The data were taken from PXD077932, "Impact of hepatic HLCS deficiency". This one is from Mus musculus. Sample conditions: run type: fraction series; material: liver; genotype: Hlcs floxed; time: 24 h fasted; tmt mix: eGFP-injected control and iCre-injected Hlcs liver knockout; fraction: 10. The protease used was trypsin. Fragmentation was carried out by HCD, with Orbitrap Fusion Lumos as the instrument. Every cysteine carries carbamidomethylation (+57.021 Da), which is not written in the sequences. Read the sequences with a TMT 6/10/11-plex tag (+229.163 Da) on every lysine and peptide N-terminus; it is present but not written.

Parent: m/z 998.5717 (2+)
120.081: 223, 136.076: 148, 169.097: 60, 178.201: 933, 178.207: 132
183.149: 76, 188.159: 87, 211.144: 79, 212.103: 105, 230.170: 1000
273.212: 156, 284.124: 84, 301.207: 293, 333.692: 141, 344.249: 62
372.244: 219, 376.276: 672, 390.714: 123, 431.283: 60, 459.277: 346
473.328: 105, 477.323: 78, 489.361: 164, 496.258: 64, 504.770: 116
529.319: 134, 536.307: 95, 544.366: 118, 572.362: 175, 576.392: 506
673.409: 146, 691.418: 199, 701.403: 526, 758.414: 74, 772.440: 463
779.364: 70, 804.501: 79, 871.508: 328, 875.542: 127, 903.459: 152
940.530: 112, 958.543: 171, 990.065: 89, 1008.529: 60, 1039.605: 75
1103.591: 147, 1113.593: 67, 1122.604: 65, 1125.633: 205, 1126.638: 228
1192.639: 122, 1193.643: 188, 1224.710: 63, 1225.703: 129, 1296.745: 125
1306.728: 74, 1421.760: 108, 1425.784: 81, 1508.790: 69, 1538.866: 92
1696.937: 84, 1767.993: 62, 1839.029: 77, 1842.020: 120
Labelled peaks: 136.076 (imm. Y), 230.170 (intact tag), 273.212 (a1), 301.207 (b1), 344.249 (a2), 372.244 (b2), 376.276 (y1), 431.283 (a3), 459.277 (b3), 489.361 (y2), 544.366 (a4), 572.362 (b4), 576.392 (y3), 673.409 (y4-18), 691.418 (y4), 701.403 (b5), 772.440 (b6), 804.501 (y5), 871.508 (b7), 875.542 (y6), 940.530 (b8-18), 958.543 (b8), 990.065 (prec-17(2+)), 1103.591 (b9-18), 1125.633 (y8), 1126.638 (y8 13C), 1192.639 (b10), 1224.710 (y9)
Interpretation: AASLEAVSYAIDSLK, confident, 99%
Modifications: only the fixed ones | Calculated mass: 1995.1294 Da | Precursor error: -0.3 ppm | Share of listed intensity explained: 61% | Source protein: Molybdopterin synthase catalytic subunit (Mocs2, Q9Z223) | Residues: 145-159 | Species: Mus musculus | Observed mass: 1995.129 Da | Residues the ladder does not order: none